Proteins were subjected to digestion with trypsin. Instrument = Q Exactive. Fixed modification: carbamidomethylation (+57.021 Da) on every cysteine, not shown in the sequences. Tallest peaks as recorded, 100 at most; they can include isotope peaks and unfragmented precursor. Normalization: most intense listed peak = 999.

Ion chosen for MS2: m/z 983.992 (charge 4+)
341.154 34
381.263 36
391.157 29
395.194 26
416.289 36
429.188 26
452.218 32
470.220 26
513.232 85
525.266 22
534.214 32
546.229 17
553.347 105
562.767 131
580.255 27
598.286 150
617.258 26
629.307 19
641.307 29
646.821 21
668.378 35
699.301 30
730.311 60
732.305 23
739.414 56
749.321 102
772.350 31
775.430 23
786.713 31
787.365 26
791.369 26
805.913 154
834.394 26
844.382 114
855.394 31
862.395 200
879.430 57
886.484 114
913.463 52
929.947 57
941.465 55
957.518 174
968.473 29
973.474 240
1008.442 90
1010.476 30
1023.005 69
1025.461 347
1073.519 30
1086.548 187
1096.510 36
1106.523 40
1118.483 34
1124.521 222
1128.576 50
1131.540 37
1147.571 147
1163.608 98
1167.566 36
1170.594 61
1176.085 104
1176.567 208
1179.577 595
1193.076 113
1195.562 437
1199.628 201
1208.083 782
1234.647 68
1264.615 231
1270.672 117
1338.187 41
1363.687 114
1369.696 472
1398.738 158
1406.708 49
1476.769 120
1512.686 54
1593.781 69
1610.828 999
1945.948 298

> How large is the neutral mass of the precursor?
3931.939 Da, calculated as (m/z − 1.00728) × 4.

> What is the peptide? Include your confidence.
NPAYSDTLYVAPLIGPDTVSTM[+15.9949]PDQALEAFADHGIVK (very high)

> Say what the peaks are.
y_4 416.289 | internal-PDQAL 525.266 | y_5 553.347 | y_6 668.378 | y_7 739.414 | b_7 749.321 | y_22^3 786.713 | y_15^2 805.913 | a_8 834.394 | b_8-18 844.382 | b_8 862.395 | y_16^2 879.430 | y_8 886.484 | y_26^3 913.463 | y_17^2 929.947 | y_9 957.518 | y_18^2 973.474 | b_9-17 1008.442 | y_19^2 1023.005 | b_9 1025.461 | y_20^2 1073.519 | y_10 1086.548 | b_10-18 1106.523 | b_10 1124.521 | y_22-64^2 1147.571 | a_11 1167.566 | y_23-64^2 1176.085 | y_22^2 1179.577 | b_11 1195.562 | y_11 1199.628 | y_23^2 1208.083 | y_24^2 1264.615 | y_12 1270.672 | y_26^2 1369.696 | y_13 1398.738 | y_15-17 1593.781 | y_15 1610.828 | y_18 1945.948